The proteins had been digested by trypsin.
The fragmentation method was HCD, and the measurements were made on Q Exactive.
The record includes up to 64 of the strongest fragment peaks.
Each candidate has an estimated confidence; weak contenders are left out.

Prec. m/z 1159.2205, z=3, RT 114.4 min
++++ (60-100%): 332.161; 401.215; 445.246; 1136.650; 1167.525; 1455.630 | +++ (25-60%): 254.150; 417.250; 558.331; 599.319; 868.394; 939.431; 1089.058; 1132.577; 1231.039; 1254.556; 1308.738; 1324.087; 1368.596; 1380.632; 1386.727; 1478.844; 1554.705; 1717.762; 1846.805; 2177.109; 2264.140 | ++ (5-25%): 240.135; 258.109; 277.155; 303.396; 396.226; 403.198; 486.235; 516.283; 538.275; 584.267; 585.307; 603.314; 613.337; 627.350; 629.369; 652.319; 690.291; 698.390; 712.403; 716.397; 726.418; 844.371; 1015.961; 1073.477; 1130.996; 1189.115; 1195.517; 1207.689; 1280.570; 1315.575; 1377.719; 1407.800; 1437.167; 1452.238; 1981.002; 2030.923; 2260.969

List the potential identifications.
VTAPAYLISVAEN(deam)DAIEYVSNSPMASENHPER
How sure: 98%
Also possible: none close

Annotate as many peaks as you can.
int(APA) at 240.135, b(3)-H2O at 254.150, int(YL) at 277.155, int(PAY) at 332.161, y(3) at 401.215, int(APAY) at 403.198, int(PAYL) at 445.246, y(4) at 538.275, int(PAYLI) at 558.331, y(10)²⁺ at 584.267, b(6)-H2O at 585.307, b(6) at 603.314, y(5) at 652.319, b(7)-H2O at 698.390, b(7) at 716.397, y(7) at 868.394, y(8) at 939.431, y(18)²⁺ at 1015.961, y(19)²⁺ at 1073.477, y(20)²⁺ at 1130.996, y(10) at 1167.525, y(21)²⁺ at 1195.517, y(22)²⁺ at 1231.039, y(11) at 1254.556, y(23)²⁺ at 1280.570, y(24)-NH3²⁺ at 1315.575, y(24)²⁺ at 1324.087, y(12) at 1368.596, y(25)²⁺ at 1380.632, y(26)²⁺ at 1437.167, y(13) at 1455.630, y(14) at 1554.705, y(15) at 1717.762, y(16) at 1846.805, y(18) at 2030.923, y(20) at 2260.969

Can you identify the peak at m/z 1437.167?
The ion observed at m/z 1437.167 is y(26)²⁺. It represents the last 26 residues (LISVAENDAIEYVSNSPMASENHPER), charge 2+.

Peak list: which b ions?
b6 and b7.